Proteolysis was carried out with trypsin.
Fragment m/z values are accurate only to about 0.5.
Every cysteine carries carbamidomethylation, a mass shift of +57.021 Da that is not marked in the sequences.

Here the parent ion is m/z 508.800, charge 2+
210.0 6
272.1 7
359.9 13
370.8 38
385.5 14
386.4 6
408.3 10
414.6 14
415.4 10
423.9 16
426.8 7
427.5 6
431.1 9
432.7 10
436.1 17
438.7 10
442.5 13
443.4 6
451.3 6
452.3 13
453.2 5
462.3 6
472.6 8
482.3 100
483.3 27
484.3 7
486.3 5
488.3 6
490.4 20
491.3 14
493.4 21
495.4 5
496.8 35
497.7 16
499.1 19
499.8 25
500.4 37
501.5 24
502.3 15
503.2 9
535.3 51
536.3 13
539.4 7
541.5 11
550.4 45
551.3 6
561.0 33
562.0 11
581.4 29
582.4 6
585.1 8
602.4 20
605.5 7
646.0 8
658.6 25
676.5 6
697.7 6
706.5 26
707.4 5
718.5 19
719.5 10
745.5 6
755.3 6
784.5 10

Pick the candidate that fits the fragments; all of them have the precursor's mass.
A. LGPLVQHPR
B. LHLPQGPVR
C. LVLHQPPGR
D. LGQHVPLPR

Candidate D, LGQHVPLPR.

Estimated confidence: very strong
Ion assignments: 272.1 -> y2 | 482.3 -> y4 | 581.4 -> y5 | 718.5 -> y6 | 359.9 -> y6²⁺ | 423.9 -> y7²⁺ | 452.3 -> y8²⁺ | 535.3 -> b5 | 745.5 -> b7 | 408.3 -> a4 | 499.8 -> prec-H2O²⁺ | 483.3 -> y4 iso1 | 536.3 -> b5 iso1 | 582.4 -> y5 iso1 | 719.5 -> y6 iso1